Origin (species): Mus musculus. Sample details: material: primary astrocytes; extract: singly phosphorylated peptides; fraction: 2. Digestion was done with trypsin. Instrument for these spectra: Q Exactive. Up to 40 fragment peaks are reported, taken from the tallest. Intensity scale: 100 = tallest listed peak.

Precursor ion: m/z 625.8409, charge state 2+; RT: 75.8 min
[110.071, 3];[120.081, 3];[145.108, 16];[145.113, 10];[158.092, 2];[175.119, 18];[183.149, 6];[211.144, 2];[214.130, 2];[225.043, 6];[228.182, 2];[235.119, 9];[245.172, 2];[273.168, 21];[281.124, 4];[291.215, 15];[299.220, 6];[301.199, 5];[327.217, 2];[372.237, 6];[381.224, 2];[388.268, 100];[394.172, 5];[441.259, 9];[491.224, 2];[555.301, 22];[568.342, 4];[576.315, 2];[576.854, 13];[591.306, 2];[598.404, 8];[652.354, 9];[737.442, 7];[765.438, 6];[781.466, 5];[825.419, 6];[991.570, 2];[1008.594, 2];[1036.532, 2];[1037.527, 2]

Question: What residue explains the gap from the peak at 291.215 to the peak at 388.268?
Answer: That is a gap of 97.053, so it matches proline (P) (residue mass 97.053).

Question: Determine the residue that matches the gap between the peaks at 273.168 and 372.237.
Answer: The spacing of 99.069 matches valine (V), whose residue mass is 99.068.

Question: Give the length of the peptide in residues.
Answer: Residues: 8.

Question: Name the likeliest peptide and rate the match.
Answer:
#1 (+144.10)-QVS(+79.97)NPLPK(+144.10): 0.99

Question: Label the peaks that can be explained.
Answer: whole tag 145.108, int. PL-CO 183.149, int. PL 211.144, a1 245.172, b1 273.168, y1 291.215, b2 372.237, y2 388.268, b3-H3PO4 441.259, b4-H3PO4 555.301, precursor-H3PO4++ 576.854, y4 598.404, b5-H3PO4 652.354, b6-H3PO4 765.438, y6-H3PO4 781.466